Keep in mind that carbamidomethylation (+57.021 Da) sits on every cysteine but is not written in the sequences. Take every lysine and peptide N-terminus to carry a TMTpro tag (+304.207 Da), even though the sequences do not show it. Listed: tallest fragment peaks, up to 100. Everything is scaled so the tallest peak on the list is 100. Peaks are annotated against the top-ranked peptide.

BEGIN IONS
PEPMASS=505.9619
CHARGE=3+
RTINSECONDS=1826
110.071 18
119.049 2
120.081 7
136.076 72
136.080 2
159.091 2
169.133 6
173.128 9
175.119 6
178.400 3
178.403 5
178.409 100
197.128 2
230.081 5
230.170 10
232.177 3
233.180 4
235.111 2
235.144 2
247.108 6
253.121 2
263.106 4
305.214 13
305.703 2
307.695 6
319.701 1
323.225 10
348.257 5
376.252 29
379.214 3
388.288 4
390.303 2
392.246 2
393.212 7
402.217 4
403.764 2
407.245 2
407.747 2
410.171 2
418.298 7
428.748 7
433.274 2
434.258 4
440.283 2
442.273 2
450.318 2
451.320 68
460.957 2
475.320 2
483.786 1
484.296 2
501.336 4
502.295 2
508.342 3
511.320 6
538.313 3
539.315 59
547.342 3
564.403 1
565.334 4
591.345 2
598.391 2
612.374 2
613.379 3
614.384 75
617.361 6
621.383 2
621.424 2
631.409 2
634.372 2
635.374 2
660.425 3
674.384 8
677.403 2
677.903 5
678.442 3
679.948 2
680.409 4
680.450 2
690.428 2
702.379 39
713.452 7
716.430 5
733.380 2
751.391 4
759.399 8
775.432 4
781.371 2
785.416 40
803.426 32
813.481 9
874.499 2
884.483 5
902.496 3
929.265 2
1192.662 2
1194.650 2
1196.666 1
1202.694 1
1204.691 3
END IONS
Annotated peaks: 451.320 = y1 | 614.384 = y2 | 307.695 = y2 2+ | 713.452 = y3 | 376.252 = b1 | 539.315 = b2 | 702.379 = b3 | 803.426 = b4 | 902.496 = b5 | 785.416 = b4-H2O | 884.483 = b5-H2O | 348.257 = a1 | 511.320 = a2 | 674.384 = a3 | 775.432 = a4 | 874.499 = a5 | 136.076 = imm Y | 305.214 = intact tag
Best candidate: AYYTVYK (confidence 99%)
Modifications: only the fixed ones
Calculated monoisotopic mass: 1514.8630 Da
Precursor error: +0.6 ppm
From protein: Annexin A3 (ANXA3, P12429)
Protein positions: 131-137
Observed mass: 1514.864 Da
Stretches of unproven order: none

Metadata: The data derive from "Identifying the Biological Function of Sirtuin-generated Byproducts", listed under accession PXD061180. The sample analysed here came from Homo sapiens. The sample: strain: HCT116; material: cell lysate; extract: soluble fraction after 48-58 °C heat gradient; multiplexed treatments: water control, O-acetyl-ADP-ribose, ADP-ribose, nicotinamide, NAD, AMP (1 mM each). Digestion of the proteins employed trypsin. Tandem mass spectra were obtained on Orbitrap Fusion Lumos by means of HCD fragmentation.